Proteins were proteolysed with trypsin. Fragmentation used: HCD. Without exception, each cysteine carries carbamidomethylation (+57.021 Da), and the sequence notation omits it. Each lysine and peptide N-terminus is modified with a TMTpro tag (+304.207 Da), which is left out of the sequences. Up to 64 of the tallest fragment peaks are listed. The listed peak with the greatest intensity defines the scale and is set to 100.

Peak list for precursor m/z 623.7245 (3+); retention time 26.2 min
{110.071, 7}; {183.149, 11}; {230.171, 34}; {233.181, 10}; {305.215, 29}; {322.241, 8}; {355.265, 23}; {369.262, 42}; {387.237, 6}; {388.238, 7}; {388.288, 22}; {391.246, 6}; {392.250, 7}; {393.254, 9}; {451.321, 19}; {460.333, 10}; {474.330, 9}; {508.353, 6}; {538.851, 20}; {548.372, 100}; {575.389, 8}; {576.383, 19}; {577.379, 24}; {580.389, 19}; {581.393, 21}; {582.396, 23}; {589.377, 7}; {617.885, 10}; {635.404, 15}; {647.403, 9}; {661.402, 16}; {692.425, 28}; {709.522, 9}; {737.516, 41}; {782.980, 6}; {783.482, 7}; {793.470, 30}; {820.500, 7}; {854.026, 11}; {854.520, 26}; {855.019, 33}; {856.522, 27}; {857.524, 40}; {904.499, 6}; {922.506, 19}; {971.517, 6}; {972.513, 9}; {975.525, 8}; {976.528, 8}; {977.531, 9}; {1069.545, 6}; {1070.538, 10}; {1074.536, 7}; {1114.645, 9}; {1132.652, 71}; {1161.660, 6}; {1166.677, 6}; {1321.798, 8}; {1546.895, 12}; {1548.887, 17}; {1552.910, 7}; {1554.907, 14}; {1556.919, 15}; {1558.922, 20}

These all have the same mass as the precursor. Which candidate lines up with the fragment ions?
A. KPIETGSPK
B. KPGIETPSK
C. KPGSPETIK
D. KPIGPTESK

Choice A (KPIETGSPK).

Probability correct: 99%
Interpreted peaks: 451.32 [y1], 548.37 [y2], 635.40 [y3], 692.43 [y4], 793.47 [y5], 1132.65 [y8], 737.52 [b1], 369.26 [b1++], 474.33 [b3++], 538.85 [b4++], 589.38 [b5++], 617.89 [b6++], 1321.80 [b7], 661.40 [b7++], 388.24 [y5-H2O++], 904.50 [y6-H2O], 1114.65 [y8-H2O], 709.52 [a1], 305.22 [cleaved tag]